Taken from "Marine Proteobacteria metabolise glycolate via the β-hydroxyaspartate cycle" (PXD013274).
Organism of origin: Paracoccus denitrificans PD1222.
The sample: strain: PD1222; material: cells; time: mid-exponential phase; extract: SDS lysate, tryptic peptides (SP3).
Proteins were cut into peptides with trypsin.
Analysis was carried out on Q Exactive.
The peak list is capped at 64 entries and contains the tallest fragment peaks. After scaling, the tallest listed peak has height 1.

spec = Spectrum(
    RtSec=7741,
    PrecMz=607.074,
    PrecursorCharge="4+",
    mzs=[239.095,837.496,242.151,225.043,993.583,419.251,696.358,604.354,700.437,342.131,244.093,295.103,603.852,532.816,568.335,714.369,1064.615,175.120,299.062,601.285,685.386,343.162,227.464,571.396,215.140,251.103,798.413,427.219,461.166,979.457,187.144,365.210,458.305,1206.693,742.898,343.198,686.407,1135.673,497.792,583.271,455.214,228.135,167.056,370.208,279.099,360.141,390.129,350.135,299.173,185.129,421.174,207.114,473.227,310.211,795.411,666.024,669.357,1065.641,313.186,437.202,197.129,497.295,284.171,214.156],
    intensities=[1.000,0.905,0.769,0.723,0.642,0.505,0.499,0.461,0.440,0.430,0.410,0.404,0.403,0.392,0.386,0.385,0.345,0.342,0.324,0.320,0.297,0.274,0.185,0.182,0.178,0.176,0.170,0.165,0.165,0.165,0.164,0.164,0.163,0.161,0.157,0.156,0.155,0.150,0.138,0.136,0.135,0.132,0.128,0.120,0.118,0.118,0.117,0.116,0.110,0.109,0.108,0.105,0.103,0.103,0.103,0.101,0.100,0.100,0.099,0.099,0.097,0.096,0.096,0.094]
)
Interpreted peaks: 837.496 y7 | 242.151 LQ internal | 993.583 y9 | 419.251 y7 2+ | 696.358 b6-H2O | 604.354 y12 2+ isotope | 700.437 y6 | 342.131 b3-H2O | 244.093 QD internal | 603.852 y12 2+ | 532.816 y10 2+ | 568.335 y11 2+ | 714.369 b6 | 1064.615 y10 | 175.120 y1 | 601.285 b5 | 685.386 y13 2+ | 343.162 VQD internal | 571.396 y5 | 215.140 TL internal | 251.103 DY-CO internal | 798.413 y15-NH3 2+ | 187.144 TL-CO internal | 458.305 y4 | 1206.693 y12 | 742.898 y14 2+ | 343.198 TLQ internal | 1135.673 y11 | 583.271 b5-H2O | 455.214 b4-H2O | 228.135 VQ internal | 279.099 DY internal | 360.141 b3 | 350.135 DYA internal | 299.173 AAGV internal | 185.129 AL internal | 421.174 DYAA internal | 473.227 b4 | 197.129 TL-H2O internal | 497.295 y9 2+ | 214.156 LQ-CO internal
Proposed peptides:
- EETLQIVQDYAAAGVHEIVALR - 0.99
Monoisotopic mass: 2424.2649 Da; Share of listed intensity explained: 70%; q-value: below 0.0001; Protein match: Methylenetetrahydrofolate reductase (Pden_2319, A1B4G6); Measured neutral mass: 2424.267 Da; Order not shown by the fragments: E1-T3, V7-Q8, G14-V15, V19-L21